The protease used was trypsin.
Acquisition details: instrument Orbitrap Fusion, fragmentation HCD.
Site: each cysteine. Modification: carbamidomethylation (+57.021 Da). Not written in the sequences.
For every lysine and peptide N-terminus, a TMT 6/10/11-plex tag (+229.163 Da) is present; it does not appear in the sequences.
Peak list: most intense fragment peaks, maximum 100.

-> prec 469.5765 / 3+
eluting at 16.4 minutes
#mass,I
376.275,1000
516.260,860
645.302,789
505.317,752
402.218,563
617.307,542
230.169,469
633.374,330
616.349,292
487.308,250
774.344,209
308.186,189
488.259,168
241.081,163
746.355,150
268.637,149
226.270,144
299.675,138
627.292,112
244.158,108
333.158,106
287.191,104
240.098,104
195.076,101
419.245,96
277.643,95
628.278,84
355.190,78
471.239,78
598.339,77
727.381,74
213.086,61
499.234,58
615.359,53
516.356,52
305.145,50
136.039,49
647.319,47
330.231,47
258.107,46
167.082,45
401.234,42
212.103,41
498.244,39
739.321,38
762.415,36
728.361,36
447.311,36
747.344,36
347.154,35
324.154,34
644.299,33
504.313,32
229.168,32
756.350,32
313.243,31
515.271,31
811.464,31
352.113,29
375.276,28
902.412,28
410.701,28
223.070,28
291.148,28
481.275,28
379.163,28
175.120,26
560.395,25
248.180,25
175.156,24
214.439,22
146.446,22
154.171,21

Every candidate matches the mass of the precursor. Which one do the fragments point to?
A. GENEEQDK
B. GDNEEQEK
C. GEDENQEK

Which one? B, GDNEEQEK.

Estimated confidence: 99%
Fragment matches: y1 (376.28), b3 (516.26), b4 (645.30), y2 (505.32), b2 (402.22), a4 (617.31), tag ion (230.17), y3 (633.37), y3-NH3 (616.35), y2-H2O (487.31), b5 (774.34), y3-H2O²⁺ (308.19), b4-H2O (627.29), y2-H2O²⁺ (244.16), b1 (287.19), internal EQ-H2O (240.10), b4-NH3 (628.28), b3-NH3 (499.23), y3-H2O (615.36), internal EQ (258.11), y4 (762.42)